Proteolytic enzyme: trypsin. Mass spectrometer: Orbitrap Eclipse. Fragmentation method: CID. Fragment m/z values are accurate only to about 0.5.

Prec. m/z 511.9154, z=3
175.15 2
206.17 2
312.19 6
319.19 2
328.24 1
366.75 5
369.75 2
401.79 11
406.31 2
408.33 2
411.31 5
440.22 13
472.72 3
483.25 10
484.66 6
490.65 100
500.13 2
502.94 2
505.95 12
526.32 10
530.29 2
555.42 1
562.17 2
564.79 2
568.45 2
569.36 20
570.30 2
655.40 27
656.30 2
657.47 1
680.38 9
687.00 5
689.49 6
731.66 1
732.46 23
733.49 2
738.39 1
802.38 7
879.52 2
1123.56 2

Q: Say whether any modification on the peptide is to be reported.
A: Yes, it has a TMTpro tag on the N-terminus and oxidation on M4.

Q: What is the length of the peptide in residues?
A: Length: 9 residues.

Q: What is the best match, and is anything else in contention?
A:
  (+304.21)-TYYM(+15.99)EDVHR [99%]

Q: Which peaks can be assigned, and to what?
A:
175.15	y1
312.19	y2
366.75	b3^2
401.79	y6^2
406.31	b1
411.31	y3
440.22	b4^2
483.25	y7^2
505.95	precursor-H2O^3
526.32	y4
562.17	b6^2
569.36	b2
570.30	b2 13C
655.40	y5
656.30	y5 13C
680.38	b8^2
732.46	b3
733.49	b3 13C
802.38	y6
879.52	b4
1123.56	b6

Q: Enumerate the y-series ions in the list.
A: y1, y2, y3, y4, y5, y6 and y7.

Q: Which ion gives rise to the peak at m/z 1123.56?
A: Assignment for m/z 1123.56: b6, i.e. the first 6 residues (TYYMED), charge 1+.